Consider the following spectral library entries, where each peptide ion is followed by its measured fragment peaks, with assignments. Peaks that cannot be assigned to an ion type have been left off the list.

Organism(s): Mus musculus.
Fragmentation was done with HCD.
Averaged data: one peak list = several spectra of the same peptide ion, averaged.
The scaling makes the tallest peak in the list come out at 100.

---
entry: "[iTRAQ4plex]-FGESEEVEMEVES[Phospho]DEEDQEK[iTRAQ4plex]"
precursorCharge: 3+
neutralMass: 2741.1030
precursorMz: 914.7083
mz: [102.055, 104.053, 145.109, 201.123, 229.118, 233.096, 261.090, 291.215, 402.246, 420.256, 478.242, 531.291, 548.317, 565.276, 663.343, 667.297, 694.312, 695.327, 774.374, 792.381, 823.358, 903.417, 921.427, 922.427, 1036.456, 1051.469, 1105.476, 1182.515, 1234.523, 1311.547, 1333.590]
rel_int: [35.5, 31.9, 10.4, 9.8, 15.1, 8.7, 26.2, 73.5, 14.8, 33.3, 15.2, 27.1, 27.2, 8.9, 36.9, 10.6, 27.1, 8.3, 10.9, 22.9, 100.0, 9.6, 19.4, 68.6, 8.3, 90.3, 18.0, 17.1, 26.2, 32.4, 11.4]
label: ["immonium E", "immonium M", "tag ion", "internal EV-CO", "internal EV", "internal EM-CO", "internal EM", "y1", "y2-H2O", "y2", "b3", "y3-NH3", "y3", "b4", "y4", "y10-H3PO4++", "b5", "b5 iso1", "y5-H2O", "y5", "b6", "y6-H2O", "y6", "b7", "y7", "b8", "y8-H3PO4", "b9", "y9-H3PO4", "b10", "y10-H3PO4"]
How sure: 99%

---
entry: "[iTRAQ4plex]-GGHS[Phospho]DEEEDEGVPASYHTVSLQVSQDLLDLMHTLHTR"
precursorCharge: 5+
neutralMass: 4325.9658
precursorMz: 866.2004
mz: [110.072, 276.167, 290.634, 302.098, 331.124, 339.622, 355.156, 396.211, 404.143, 413.229, 419.676, 468.665, 484.198, 504.773, 526.312, 533.188, 541.711, 580.260, 590.700, 627.357, 634.743, 655.219, 674.727, 683.731, 709.301, 764.416, 838.344, 840.431, 895.456, 954.832, 1008.540, 1123.571, 1236.652]
rel_int: [24.8, 15.5, 26.2, 39.3, 16.5, 18.2, 18.1, 16.0, 25.8, 24.9, 30.6, 40.1, 19.4, 17.0, 19.3, 38.0, 49.0, 22.9, 92.3, 32.1, 47.4, 31.7, 20.9, 100.0, 15.8, 47.6, 17.9, 24.5, 30.5, 55.1, 22.7, 30.0, 15.4]
label: ["immonium H", "y2", "b5-H3PO4++", "internal DEG", "internal SQD", "b5++", "b6-H3PO4++", "b3", "b6++", "y3", "b7-H3PO4++", "b7++", "b8-H3PO4++", "y8++", "y4", "b8++", "b9-H3PO4++", "b5-H3PO4", "b9++", "y5", "b11-H3PO4++", "b10++", "b11-H2O++", "b11++", "b6-H3PO4", "y6", "b7-H3PO4", "y14++", "y7", "y25+++", "y8", "y9", "y10"]
How sure: 99%